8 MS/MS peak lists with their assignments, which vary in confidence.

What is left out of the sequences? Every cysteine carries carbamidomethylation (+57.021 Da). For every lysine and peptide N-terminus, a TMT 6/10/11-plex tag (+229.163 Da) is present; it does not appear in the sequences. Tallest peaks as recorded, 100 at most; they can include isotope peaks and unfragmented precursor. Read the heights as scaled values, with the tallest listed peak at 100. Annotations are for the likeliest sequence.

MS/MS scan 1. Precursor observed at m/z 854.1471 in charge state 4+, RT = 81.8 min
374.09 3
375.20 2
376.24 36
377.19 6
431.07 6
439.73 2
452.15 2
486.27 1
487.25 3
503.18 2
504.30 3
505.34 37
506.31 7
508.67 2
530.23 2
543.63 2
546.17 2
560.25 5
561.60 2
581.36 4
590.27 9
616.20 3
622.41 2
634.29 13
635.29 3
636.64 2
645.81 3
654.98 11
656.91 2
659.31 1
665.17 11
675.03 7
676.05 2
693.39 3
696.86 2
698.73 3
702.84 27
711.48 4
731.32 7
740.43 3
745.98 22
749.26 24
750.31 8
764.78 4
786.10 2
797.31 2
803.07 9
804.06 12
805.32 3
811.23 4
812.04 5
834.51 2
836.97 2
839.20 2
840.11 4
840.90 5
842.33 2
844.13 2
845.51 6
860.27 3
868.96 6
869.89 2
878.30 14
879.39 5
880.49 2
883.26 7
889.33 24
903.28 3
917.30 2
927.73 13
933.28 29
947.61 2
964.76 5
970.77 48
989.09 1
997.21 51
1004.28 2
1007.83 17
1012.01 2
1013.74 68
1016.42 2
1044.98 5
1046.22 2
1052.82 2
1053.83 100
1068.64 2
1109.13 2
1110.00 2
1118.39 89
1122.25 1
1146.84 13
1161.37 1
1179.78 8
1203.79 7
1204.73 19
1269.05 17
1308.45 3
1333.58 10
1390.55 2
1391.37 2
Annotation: 376.24 y1 +K, 505.34 y2 +E, 634.29 y3 +E, 749.26 y4 +D, 878.30 y5 +E, 590.27 y8 2+ +GDE, 1308.45 y9 +E, 654.98 y9 2+, 530.23 b3 +GEN, 903.28 b6 +PFE, 1016.42 b7 +I, 868.96 b13 2+, 933.28 b14 2+ +Q, 997.21 b15 2+ +Q, 1053.83 b16 2+ +I, 1118.39 b17 2+ +E, 1146.84 b18 2+ +G, 1269.05 b20 2+ +DE, 1333.58 b21 2+ +E, 487.25 y2-H2O, 731.32 y4-H2O, 377.19 y1 isotope, 506.31 y2 isotope, 635.29 y3 isotope, 750.31 y4 isotope, 879.39 y5 isotope
Candidate: GENPFEIQDHPQDQQIEGDEEDEEK - very strong
PTMs: only the fixed ones; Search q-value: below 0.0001

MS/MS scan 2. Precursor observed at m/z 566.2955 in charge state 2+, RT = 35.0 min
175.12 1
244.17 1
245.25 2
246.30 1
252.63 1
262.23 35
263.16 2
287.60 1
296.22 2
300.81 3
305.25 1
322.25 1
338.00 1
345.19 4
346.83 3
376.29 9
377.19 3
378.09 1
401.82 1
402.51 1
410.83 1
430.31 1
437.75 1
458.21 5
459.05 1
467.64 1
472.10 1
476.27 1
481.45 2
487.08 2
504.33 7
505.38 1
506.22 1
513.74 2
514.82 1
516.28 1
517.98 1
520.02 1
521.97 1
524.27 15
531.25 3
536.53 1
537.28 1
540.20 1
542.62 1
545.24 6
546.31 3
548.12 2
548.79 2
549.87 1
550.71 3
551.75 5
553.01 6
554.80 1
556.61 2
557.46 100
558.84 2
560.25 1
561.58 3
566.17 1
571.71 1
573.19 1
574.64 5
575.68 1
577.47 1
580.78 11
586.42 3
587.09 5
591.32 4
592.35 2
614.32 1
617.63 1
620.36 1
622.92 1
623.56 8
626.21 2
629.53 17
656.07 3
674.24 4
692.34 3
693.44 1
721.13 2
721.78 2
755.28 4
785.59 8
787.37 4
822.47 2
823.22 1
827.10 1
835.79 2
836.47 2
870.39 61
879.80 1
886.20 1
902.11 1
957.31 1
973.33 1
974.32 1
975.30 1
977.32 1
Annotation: 262.23 y2 +SR, 674.24 y6, 787.37 y7 +L, 345.19 b1 +D, 458.21 b2 +L, 755.28 b5 +PAE, 870.39 b6 +D, 557.46 prec-H2O 2+, 459.05 b2 isotope
Candidate: DLPAEDSR - strong
PTMs: only the fixed ones; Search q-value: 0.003; Source protein: Reticulon-4 receptor-like 2 (Rtn4rl2, Q7M6Z0)

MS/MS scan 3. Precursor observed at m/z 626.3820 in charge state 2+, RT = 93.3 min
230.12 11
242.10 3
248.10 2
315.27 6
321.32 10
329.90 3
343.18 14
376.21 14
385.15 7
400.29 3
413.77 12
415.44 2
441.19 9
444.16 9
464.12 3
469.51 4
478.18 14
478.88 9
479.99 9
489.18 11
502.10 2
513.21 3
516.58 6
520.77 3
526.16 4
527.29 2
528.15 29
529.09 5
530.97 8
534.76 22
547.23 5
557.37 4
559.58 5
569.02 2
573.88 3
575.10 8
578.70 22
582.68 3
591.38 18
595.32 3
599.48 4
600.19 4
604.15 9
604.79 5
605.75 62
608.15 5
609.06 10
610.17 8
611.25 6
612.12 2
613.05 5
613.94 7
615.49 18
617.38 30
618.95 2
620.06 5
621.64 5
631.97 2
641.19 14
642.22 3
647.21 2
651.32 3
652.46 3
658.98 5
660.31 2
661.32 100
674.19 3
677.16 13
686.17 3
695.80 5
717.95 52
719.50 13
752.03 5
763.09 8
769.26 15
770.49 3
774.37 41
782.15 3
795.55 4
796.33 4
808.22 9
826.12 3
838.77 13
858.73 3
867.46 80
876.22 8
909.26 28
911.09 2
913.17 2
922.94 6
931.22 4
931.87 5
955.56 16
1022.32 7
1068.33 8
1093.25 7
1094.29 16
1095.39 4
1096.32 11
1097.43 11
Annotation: 376.21 y1 +K, 489.18 y2 +L, 677.16 y4 +GM, 808.22 y5 +M, 909.26 y6 +T, 343.18 b1 +L, 444.16 b2 +T, 575.10 b3 +M, 763.09 b5 +GM, 876.22 b6 +L, 660.31 y4-NH3, 547.23 a3, 617.38 prec-H2O 2+
Candidate: LTMGMLK - strong
PTMs: only the fixed ones; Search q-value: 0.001; Source protein: SRC kinase signaling inhibitor 1 (Srcin1, Q9QWI6)

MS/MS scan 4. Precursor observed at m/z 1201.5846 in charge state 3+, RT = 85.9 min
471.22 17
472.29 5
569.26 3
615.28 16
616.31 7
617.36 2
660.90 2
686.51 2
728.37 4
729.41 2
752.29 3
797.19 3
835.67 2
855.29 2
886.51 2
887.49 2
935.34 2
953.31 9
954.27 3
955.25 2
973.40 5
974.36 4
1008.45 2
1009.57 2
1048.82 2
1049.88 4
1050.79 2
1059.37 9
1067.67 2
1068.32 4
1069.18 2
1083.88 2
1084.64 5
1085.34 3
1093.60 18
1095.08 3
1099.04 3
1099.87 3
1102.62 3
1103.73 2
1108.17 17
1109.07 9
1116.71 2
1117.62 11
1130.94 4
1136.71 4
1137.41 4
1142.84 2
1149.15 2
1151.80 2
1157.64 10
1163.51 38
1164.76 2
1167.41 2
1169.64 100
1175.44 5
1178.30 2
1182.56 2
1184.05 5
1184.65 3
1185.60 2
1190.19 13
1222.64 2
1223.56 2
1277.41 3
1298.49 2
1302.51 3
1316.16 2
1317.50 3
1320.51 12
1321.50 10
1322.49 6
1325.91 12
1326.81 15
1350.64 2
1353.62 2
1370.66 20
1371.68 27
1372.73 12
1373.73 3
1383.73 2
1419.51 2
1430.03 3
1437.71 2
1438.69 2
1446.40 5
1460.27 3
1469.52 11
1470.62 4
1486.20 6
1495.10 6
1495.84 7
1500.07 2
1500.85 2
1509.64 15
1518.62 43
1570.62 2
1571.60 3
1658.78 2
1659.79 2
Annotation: 615.28 y4, 728.37 y5 +L, 1370.66 y12, 1325.91 y24 2+, 569.26 b3 +SAT(ph), 953.31 b7, 1184.65 y10-H2O, 471.22 b3-H3PO4, 855.29 b7-H3PO4, 1320.51 b11-H3PO4, 660.90 b11-H3PO4 2+, 1108.17 b19-H2O 2+, 1469.52 y27 2+ or y13, 472.29 b3-H3PO4 isotope, 616.31 y4 isotope, 729.41 y5 isotope, 954.27 b7 isotope, 1321.50 b11-H3PO4 isotope
Candidate: SAT(ph)PATDGRAT(ph)PATEESTVPATQSSALPAAK - weak; S(ph)ATPATDGRAT(ph)PATEESTVPATQSSALPAAK - very weak; SAT(ph)PATDGRATPATEES(ph)TVPATQSSALPAAK - very weak
Localization is not certain.

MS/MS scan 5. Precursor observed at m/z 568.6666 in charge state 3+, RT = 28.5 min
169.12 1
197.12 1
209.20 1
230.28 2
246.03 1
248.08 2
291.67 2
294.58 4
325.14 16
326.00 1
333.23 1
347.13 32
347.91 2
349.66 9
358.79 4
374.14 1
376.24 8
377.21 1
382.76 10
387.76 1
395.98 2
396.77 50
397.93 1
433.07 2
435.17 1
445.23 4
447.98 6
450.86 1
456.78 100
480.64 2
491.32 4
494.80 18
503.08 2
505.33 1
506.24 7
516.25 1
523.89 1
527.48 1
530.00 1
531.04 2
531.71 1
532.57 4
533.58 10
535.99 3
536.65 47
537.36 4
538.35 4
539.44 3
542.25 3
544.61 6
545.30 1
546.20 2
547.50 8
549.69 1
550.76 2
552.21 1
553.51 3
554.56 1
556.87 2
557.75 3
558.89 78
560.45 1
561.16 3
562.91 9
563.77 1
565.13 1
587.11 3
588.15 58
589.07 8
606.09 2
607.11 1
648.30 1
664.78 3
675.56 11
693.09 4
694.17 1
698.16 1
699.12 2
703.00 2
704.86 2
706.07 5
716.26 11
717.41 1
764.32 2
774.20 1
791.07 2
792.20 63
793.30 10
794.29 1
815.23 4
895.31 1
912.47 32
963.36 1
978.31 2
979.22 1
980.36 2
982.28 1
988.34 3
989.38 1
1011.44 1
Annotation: 376.24 y1 +K, 491.32 y2 +D, 588.15 y3 +P, 294.58 y3 2+, 716.26 y4 +Q, 815.23 y5 +V, 912.47 y6 +P, 456.78 y6 2+, 506.24 y7 2+ +V, 347.13 b4 2+, 792.20 b5 +V, 396.77 b5 2+, 445.23 b6 2+ +P, 988.34 b7 +V, 494.80 b7 2+, 558.89 b8 2+ +Q, 664.78 b10 2+ +PD, 562.91 prec-H2O 3+, 377.21 y1 isotope, 589.07 y3 isotope, 717.41 y4 isotope, 793.30 b5 isotope, 989.38 b7 isotope
Candidate: TPHQVPVQPDK - very strong
PTMs: only the fixed ones; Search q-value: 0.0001; Source protein: Pre-mRNA cleavage complex 2 protein Pcf11 (Pcf11, G3X9Z4)

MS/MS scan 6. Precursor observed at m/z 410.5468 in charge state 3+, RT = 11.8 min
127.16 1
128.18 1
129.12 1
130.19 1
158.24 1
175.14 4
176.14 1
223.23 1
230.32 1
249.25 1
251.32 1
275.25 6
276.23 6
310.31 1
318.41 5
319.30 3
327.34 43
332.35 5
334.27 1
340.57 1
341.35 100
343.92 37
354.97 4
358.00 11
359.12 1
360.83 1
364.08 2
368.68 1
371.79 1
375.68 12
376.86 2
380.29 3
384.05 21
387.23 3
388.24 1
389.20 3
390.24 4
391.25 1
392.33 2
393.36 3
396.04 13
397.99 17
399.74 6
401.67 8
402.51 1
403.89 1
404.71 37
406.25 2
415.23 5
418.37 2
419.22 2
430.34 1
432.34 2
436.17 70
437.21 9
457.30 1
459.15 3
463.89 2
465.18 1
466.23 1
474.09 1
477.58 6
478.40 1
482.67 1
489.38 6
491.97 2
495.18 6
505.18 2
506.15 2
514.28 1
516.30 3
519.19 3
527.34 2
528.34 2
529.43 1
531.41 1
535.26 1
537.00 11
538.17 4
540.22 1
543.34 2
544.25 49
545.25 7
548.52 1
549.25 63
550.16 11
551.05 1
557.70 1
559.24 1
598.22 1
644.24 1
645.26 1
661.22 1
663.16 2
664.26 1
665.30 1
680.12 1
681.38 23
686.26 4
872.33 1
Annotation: 175.14 y1 +R, 436.17 y3 +CT, 549.25 y4 +I, 275.25 y4 2+, 686.26 y5 +H, 343.92 y5 2+, 415.23 b2 +QG, 544.25 b3 +E, 681.38 b4 +H, 341.35 b4 2+, 397.99 b5 2+ +I, 528.34 b7 2+ +CT, 387.23 a2, 516.30 a3, 404.71 prec-H2O 3+, 437.21 y3 isotope, 545.25 b3 isotope, 550.16 y4 isotope
Candidate: QGEHICTR - very strong
PTMs: only the fixed ones; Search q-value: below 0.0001; Source protein: Actin-binding LIM protein 2 (Ablim2, Q8BL65)

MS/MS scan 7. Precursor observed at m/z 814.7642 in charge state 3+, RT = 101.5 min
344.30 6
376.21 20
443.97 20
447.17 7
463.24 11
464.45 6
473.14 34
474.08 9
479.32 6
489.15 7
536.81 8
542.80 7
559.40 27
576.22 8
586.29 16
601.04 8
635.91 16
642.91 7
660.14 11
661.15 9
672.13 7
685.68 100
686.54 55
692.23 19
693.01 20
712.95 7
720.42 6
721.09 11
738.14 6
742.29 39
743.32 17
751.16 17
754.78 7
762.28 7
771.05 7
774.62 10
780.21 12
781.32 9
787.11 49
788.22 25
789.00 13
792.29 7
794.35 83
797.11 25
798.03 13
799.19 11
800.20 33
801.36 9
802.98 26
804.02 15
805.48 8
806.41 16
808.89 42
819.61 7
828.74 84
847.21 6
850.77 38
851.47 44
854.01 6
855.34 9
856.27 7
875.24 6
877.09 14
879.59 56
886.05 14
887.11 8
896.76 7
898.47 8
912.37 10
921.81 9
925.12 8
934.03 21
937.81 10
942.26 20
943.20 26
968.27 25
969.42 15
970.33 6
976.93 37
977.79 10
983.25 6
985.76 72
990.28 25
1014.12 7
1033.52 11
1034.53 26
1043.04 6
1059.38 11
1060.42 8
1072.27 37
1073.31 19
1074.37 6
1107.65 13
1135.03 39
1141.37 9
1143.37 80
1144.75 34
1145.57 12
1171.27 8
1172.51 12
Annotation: 685.68 y12 2+, 828.74 y15 2+ +VAD, 921.81 y17 2+ +AD, 985.76 y18 2+ +Q, 1043.04 y19 2+ +D, 473.14 b3 +GAD, 601.04 b4 +Q, 672.13 b5 +A, 787.11 b6 +D, 1072.27 b9 +VAD, 1171.27 b10 +V, 586.29 b10 2+, 642.91 b11 2+ +L, 1135.03 b20 2+, 934.03 b17-H2O 2+, 886.05 y16 2+ or b7, 912.37 y7-NH3 or y17-H2O 2+, 808.89 prec-H2O 3+, 474.08 b3 isotope, 788.22 b6 isotope, 1073.31 b9 isotope
Candidate: GADQADVADVLGTALEELNRR - very strong
PTMs: only the fixed ones; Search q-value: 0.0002; Source protein: Chondroitin sulfate synthase 2 (Chpf, Q6IQX7)

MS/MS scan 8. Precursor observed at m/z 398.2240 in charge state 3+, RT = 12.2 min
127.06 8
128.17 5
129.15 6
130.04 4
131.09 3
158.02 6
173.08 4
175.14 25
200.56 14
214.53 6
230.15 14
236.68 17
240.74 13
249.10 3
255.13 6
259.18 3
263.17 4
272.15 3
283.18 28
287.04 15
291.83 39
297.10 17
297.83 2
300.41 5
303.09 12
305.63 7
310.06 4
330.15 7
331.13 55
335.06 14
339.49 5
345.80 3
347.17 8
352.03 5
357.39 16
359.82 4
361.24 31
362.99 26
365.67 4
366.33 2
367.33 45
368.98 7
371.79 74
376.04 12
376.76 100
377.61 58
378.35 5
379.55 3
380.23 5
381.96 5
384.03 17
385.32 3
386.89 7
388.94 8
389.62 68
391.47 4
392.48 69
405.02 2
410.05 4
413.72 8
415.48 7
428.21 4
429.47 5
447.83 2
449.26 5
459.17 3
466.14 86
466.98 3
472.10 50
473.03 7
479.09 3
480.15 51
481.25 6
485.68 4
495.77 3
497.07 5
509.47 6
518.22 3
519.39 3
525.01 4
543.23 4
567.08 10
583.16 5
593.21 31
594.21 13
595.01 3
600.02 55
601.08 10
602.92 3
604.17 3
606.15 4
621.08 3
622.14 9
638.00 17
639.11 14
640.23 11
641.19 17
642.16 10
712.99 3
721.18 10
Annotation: 175.14 y1 +R, 335.06 y2 +C, 472.10 y3 +H, 236.68 y3 2+, 600.02 y4 +Q, 357.39 y5 2+ +L, 413.72 y6 2+ +L, 367.33 b1 +H, 480.15 b2 +L, 240.74 b2 2+, 593.21 b3 +L, 297.10 b3 2+, 721.18 b4 +Q, 361.24 b4 2+, 287.04 b5 3+ +H, 392.48 prec-H2O 3+, 473.03 y3 isotope, 481.25 b2 isotope, 594.21 b3 isotope, 601.08 y4 isotope
Candidate: HLLQHCR - very strong
PTMs: only the fixed ones; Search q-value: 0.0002; Source protein: Serine/threonine-protein phosphatase 6 regulatory subunit 1 (Ppp6r1, Q7TSI3)

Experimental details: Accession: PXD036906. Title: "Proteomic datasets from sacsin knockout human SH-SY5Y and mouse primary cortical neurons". The material is from Mus musculus. Proteins were cut into peptides with trypsin. Ion dissociation was performed by CID. Fragments were measured at unit resolution, so match them within 0.5 m/z.